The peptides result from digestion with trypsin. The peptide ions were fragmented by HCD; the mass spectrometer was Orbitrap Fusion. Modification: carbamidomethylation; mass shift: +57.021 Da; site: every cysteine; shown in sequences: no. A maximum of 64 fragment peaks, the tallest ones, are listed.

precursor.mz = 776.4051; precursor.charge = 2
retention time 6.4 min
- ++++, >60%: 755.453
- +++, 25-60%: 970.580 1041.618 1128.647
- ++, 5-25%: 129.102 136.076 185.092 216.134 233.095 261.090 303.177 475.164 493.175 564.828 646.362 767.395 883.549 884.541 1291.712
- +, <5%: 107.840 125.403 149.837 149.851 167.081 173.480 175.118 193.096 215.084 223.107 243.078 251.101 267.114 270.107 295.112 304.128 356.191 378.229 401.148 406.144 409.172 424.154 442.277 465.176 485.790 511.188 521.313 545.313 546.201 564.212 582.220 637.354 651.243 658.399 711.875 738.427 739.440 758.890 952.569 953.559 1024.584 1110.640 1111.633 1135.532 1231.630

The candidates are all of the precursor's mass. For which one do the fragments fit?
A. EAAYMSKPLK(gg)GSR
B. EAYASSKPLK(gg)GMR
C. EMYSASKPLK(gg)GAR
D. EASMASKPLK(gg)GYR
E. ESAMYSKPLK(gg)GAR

Candidate C. Looking at matched b and y ions, we get 2 for A, 2 for B, 21 for C, 2 for D and 12 for E.

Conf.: 0.90
Labelled peaks: 175.118 -> y1; 303.177 -> y3; 545.313 -> y4; 658.399 -> y5; 755.453 -> y6; 378.229 -> y6^2; 883.549 -> y7; 442.277 -> y7^2; 970.580 -> y8; 485.790 -> y8^2; 1041.618 -> y9; 521.313 -> y9^2; 1128.647 -> y10; 564.828 -> y10^2; 1291.712 -> y11; 646.362 -> y11^2; 711.875 -> y12^2; 261.090 -> b2; 424.154 -> b3; 511.188 -> b4; 582.220 -> b5; 738.427 -> y6-17; 952.569 -> y8-18; 953.559 -> y8-17; 1024.584 -> y9-17; 1110.640 -> y10-18; 1111.633 -> y10-17; 637.354 -> y11-18^2; 243.078 -> b2-18; 406.144 -> b3-18; 493.175 -> b4-18; 564.212 -> b5-18; 651.243 -> b6-18; 233.095 -> a2; 767.395 -> p-18^2; 216.134 -> int. SK; 223.107 -> int. YS-28; 251.101 -> int. YS; 267.114 -> int. MY-28; 295.112 -> int. MY; 409.172 -> int. YSAS; 136.076 -> Imm-Y